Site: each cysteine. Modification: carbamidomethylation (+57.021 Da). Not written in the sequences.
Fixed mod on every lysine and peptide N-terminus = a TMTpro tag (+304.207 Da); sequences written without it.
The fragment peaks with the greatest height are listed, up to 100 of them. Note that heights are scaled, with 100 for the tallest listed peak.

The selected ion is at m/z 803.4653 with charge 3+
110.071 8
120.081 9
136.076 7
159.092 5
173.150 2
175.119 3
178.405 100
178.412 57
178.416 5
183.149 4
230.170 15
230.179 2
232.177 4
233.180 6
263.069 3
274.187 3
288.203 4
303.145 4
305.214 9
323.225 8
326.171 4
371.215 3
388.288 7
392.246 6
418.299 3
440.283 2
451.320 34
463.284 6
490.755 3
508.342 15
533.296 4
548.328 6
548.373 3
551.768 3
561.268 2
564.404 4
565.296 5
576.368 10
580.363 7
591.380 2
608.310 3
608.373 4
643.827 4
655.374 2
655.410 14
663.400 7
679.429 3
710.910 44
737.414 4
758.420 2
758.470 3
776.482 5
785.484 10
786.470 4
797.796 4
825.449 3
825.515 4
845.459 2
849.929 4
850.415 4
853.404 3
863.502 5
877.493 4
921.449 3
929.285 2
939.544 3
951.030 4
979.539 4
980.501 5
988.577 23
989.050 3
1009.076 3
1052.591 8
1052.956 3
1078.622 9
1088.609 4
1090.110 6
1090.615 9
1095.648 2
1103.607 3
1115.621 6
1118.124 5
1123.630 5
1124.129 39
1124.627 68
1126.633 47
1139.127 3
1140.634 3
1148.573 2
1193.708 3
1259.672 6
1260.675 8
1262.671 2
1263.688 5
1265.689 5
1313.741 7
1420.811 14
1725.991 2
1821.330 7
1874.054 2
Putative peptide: SAISIYRPIDYGIFGK, probability 0.99
Mods: only the fixed ones | Chemical formula: C101[13C]14H180N22[15N]4O29 | Cleavages seen: 13 of 15 | Organism: Homo sapiens | Measured neutral mass: 2407.374 Da | Stretches of unproven order: P8-I9, G12-I13
Peak labels:
710.910  b10++
451.320  y1
988.577  y6
508.342  y2
1420.811  b10
655.410  y3
576.368  b3
120.081  imm F
1078.622  b7-NH3
305.214  whole tag
1313.741  y9
663.400  b4
136.076  imm Y
463.284  b2
548.328  b7++
392.246  b1
776.482  b5
825.515  y5
979.539  b15++
951.030  b14++
877.493  b13++
326.171  internal PID
797.796  precursor-NH3+++
1103.607  y7
1009.076  y15++
939.544  b6
548.373  a3
758.470  b5-H2O
1095.648  b7

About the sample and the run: The sample comes from Homo sapiens. Sample details: strain: HCT116; material: cell lysate; extract: soluble fraction after 48-58 °C heat gradient; multiplexed treatments: water control, O-acetyl-ADP-ribose, ADP-ribose, nicotinamide, NAD, AMP (1 mM each). Protease for the digest: trypsin. Spectra from Orbitrap Fusion Lumos, fragmentation method HCD.